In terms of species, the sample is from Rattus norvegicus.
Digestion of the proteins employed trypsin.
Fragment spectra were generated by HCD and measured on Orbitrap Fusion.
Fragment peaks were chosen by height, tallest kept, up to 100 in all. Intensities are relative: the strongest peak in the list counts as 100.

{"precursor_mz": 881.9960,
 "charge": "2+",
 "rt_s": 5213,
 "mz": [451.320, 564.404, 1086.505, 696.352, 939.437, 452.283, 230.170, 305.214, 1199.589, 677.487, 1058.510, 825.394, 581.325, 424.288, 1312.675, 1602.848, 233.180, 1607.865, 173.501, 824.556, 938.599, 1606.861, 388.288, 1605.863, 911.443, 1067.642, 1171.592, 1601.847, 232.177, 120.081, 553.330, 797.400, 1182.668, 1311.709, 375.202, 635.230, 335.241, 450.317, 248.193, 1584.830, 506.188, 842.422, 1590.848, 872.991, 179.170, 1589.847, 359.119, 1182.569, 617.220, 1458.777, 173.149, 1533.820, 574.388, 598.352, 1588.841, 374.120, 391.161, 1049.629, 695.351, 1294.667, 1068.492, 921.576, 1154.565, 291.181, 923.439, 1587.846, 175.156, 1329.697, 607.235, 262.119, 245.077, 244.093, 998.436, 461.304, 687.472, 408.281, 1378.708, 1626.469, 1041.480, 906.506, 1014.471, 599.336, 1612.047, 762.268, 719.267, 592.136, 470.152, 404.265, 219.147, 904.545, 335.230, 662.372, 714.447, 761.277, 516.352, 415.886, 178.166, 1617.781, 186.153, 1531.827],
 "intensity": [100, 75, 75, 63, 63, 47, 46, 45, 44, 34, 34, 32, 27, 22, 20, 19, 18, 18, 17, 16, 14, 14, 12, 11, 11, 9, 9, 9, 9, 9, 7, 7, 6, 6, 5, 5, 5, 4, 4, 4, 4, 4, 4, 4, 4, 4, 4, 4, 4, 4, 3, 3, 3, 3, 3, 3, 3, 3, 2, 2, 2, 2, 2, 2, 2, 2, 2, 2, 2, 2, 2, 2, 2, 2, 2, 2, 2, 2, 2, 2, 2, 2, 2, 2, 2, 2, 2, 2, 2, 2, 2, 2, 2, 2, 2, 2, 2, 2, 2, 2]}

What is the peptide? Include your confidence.
  [TMTpro]-FEDENFILK[TMTpro], 0.99

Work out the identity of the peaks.
m/z 451.320: y1
m/z 564.404: y2
m/z 1086.505: b6
m/z 696.352: b3
m/z 939.437: b5
m/z 452.283: b1
m/z 305.214: cleaved tag
m/z 1199.589: b7
m/z 677.487: y3
m/z 1058.510: a6
m/z 825.394: b4
m/z 581.325: b2
m/z 424.288: a1
m/z 1312.675: b8
m/z 824.556: y4
m/z 938.599: y5
m/z 911.443: a5
m/z 1067.642: y6
m/z 1171.592: a7
m/z 120.081: immonium F
m/z 553.330: a2
m/z 797.400: a4
m/z 1182.668: y7
m/z 1311.709: y8
m/z 375.202: NFI internal
m/z 506.188: DENF internal
m/z 872.991: prec-H2O^2
m/z 359.119: DEN internal
m/z 1182.569: b7-NH3
m/z 374.120: EDE internal
m/z 391.161: ENF internal
m/z 1049.629: y6-H2O
m/z 1294.667: b8-H2O
m/z 1068.492: b6-H2O
m/z 921.576: y5-NH3
m/z 262.119: NF internal
m/z 245.077: ED internal
m/z 244.093: EN internal
m/z 404.265: y4-NH3^2